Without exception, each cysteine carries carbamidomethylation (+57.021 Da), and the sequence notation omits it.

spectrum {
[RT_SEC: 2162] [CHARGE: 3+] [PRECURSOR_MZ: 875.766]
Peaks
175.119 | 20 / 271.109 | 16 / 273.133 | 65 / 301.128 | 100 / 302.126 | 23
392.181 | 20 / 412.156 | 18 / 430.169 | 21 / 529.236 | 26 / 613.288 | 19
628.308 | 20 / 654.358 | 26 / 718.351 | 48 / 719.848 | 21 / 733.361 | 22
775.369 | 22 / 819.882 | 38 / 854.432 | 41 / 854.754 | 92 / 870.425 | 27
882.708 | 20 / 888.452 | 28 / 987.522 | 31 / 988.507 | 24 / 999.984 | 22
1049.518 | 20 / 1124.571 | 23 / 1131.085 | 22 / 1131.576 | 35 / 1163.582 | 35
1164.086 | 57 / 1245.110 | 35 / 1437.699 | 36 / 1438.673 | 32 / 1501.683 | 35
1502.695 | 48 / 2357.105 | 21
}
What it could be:
1. HYEVVFIVHPDQSEQVPAM[+15.9949]VER, 90%
Modified residues: oxidation on M19; Chemical formula: C117H177N31O36S; Calculated mass: 2624.2693 Da; Explained intensity: 47%; Observed mass: 2624.276 Da; Order taken from the database: H1-Y2, P10-V16, P17-E21
Peak annotations: y1 (175.12), y6 (718.35), y13 (1501.68), y14++ (819.88), b2 (301.13), b3 (430.17), b4 (529.24), b5 (628.31), b6 (775.37), b7 (888.45), b8 (987.52), b9 (1124.57), b3-H2O (412.16), a2 (273.13), int. YEV (392.18), y13 isotope (1502.70)

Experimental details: The protease used was trypsin. Mass spectrometer: Orbitrap Exploris 480. Fragmentation method: HCD.